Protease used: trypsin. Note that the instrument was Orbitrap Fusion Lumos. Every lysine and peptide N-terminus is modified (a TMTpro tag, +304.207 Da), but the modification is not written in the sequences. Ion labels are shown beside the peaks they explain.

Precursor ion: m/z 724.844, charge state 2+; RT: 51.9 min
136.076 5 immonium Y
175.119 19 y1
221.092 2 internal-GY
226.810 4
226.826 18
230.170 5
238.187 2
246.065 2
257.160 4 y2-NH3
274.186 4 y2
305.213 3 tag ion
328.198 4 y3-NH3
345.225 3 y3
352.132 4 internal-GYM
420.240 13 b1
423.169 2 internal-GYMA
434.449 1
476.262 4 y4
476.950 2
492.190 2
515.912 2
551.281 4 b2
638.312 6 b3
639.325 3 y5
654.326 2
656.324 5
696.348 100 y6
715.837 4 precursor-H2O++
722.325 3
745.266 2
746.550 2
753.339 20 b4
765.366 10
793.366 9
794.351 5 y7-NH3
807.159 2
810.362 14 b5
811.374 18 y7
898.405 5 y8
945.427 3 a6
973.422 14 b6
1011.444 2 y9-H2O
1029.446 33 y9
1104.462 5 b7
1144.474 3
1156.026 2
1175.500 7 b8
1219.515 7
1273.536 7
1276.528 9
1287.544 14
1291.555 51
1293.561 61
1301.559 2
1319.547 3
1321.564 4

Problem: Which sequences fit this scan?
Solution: DMSN(+0.98)GYMAVR
Match confidence: 0.99